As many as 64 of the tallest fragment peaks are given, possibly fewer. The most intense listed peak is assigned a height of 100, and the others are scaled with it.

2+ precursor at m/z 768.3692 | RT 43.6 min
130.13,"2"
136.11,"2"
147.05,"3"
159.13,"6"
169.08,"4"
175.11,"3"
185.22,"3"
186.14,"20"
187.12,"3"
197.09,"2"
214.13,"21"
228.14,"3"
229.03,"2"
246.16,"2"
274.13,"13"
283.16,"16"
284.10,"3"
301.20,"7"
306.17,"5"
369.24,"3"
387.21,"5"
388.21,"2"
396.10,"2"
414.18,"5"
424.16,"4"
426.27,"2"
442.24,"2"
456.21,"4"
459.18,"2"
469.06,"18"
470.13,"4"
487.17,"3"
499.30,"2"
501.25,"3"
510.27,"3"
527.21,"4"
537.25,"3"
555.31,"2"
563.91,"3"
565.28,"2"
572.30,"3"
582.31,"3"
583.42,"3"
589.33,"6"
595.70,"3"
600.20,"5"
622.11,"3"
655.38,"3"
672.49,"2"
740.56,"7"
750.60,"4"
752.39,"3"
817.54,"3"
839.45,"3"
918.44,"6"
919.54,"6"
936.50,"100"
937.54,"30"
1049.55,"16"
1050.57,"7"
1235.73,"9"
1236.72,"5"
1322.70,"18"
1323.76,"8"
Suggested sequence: NVSWLPSYGPEMR
Confidence: confident, 99%
Formula: C69H102N18O20S | Calculated mass: 1534.7238 Da | Precursor error: -0.0 ppm | Share of listed intensity explained: 70% | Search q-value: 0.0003 | Taxon: Ruminiclostridium cellulolyticum | Neutral mass: 1534.724 Da | Stretches of unproven order: N1-V2, G9-E11
Interpreted peaks: 936.50 (y8) | 937.54 (y8 13C) | 214.13 (b2) | 186.14 (a2) | 1322.70 (y11) | 469.06 (y8^2) | 1049.55 (y9) | 283.16 (b3-H2O) | 1235.73 (y10) | 1323.76 (y11 13C) | 1050.57 (y9 13C) | 301.20 (b3) | 589.33 (y5) | 159.13 (Imm-W) | 918.44 (y8-H2O) | 306.17 (y2) | 1236.72 (y10 13C) | 175.11 (y1) | 582.31 (b5-H2O) | 752.39 (y6) | 839.45 (y7) | 487.17 (b4) | 136.11 (Imm-Y) | 197.09 (b2-NH3)

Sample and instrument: The protein sample was treated with trypsin for digestion. The instrument in this experiment was LTQ Orbitrap Elite; ions were fragmented by HCD. Fragment masses are of low resolution, good to about 0.5 m/z.